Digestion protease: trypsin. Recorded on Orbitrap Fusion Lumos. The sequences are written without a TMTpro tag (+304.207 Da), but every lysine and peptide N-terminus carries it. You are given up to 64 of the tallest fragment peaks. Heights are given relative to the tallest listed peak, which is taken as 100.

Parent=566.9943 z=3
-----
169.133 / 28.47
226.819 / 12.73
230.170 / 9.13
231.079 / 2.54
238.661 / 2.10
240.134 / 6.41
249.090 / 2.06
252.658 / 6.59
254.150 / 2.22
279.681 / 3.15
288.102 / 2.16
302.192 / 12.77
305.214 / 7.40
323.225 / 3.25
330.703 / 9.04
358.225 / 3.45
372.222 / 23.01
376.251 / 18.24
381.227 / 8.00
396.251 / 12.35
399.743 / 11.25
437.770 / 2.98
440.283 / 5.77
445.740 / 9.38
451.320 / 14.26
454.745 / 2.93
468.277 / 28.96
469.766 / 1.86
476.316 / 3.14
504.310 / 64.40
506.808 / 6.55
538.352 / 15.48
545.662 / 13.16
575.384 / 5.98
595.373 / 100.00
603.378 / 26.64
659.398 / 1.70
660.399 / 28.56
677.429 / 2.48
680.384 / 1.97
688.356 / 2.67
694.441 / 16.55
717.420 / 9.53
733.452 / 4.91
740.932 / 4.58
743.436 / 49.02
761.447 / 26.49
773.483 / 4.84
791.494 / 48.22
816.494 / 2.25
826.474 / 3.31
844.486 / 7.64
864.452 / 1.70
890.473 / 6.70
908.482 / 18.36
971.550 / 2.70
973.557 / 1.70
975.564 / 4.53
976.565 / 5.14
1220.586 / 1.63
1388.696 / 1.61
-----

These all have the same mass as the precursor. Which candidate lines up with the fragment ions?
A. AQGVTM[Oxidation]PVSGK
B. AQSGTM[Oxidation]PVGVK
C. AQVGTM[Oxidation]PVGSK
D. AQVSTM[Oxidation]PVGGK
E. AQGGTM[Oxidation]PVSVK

C: AQVGTM[Oxidation]PVGSK. Match counts for b and y ions: 11 for A, 3 for B, 13 for C, 4 for D and 3 for E.

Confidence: 99%
Marked peaks: 595.373 -> y3, 504.310 -> b2, 743.436 -> b5-H2O, 791.494 -> y5, 660.399 -> b4, 603.378 -> b3, 761.447 -> b5, 908.482 -> b6, 376.251 -> b1, 694.441 -> y4, 538.352 -> y2, 451.320 -> y1, 545.662 -> parent-CH4SO(3+), 396.251 -> y5(2+), 844.486 -> b6-CH4SO, 305.214 -> cleaved tag, 890.473 -> b6-H2O, 575.384 -> a3, 733.452 -> a5, 773.483 -> y5-H2O, 476.316 -> a2, 437.770 -> y6-CH4SO(2+), 231.079 -> int TM[Oxidation]-H2O, 254.150 -> int PVG, 249.090 -> int TM[Oxidation], 469.766 -> y6(2+)